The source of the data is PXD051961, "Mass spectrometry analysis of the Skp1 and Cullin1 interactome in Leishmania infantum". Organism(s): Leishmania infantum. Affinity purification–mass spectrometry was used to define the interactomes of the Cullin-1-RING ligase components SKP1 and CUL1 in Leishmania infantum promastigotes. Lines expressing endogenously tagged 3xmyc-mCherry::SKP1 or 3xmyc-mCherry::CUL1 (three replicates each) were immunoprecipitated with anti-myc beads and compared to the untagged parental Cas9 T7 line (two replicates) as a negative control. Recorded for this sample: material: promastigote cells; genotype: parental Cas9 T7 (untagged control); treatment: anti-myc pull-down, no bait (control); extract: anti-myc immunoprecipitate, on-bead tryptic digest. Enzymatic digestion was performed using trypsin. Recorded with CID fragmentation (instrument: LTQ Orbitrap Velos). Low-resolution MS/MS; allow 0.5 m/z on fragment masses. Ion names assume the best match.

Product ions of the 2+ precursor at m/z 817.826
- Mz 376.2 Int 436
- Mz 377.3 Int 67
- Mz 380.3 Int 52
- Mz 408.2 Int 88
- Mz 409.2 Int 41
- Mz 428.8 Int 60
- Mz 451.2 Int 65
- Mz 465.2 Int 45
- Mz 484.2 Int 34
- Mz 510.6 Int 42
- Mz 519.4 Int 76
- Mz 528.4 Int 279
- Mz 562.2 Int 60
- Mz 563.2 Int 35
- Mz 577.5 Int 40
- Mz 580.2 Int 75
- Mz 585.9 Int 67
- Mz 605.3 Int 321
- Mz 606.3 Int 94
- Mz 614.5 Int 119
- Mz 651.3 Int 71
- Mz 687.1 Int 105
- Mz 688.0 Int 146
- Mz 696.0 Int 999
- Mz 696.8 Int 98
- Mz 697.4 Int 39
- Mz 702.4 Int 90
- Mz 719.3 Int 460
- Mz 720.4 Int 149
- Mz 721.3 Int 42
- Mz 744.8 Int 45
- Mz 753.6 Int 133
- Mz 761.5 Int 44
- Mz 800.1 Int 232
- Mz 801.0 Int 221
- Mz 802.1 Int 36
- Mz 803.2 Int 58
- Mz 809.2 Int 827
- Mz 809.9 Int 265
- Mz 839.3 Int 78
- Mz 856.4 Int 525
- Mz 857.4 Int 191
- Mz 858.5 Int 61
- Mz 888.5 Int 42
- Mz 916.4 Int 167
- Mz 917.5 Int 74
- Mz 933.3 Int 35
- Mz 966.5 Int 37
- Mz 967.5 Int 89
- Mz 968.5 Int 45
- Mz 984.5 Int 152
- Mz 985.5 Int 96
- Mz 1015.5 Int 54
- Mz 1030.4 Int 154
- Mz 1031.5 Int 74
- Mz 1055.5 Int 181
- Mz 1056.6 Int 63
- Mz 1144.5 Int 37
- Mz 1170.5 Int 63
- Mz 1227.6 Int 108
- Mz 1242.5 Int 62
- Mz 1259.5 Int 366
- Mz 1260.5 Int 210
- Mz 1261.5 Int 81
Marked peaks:
m/z 376.2: y4
m/z 377.3: y4 M+1
m/z 380.3: a3
m/z 408.2: b3
m/z 428.8: y9^2
m/z 465.2: b4
m/z 528.4: y11^2
m/z 562.2: b5-H2O
m/z 580.2: b5
m/z 585.9: y12^2
m/z 605.3: y7
m/z 606.3: y7 M+1
m/z 614.5: y13^2
m/z 651.3: b6
m/z 687.1: y14-H2O^2
m/z 696.0: y14^2
m/z 702.4: b14^2 or y8-NH3
m/z 719.3: y8
m/z 720.4: y8 M+1
m/z 753.6: y15^2
m/z 809.2: precursor-H2O^2
m/z 839.3: y9-NH3
m/z 856.4: y9
m/z 857.4: y9 M+1
m/z 916.4: b8
m/z 917.5: b8 M+1
m/z 966.5: y10-H2O
m/z 967.5: y10-NH3
m/z 968.5: y10-NH3 M+1
m/z 984.5: y10
m/z 985.5: y10 M+1
m/z 1030.4: b9
m/z 1031.5: b9 M+1
m/z 1055.5: y11
m/z 1056.6: y11 M+1
m/z 1144.5: b11
m/z 1170.5: y12
m/z 1227.6: y13
m/z 1242.5: b12-NH3
m/z 1259.5: b12
m/z 1260.5: b12 M+1
Call: (+42.01)-SDYGDAQHNGGDSGGR
Match confidence: 99%
Alternatives: -
Modified residues: acetylation on the N-terminus
Formula: C63H91N23O29
Bonds covered: 11 of 15
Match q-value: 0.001
Precursor neutral mass: 1633.637 Da
Residues the ladder does not order: S13-R16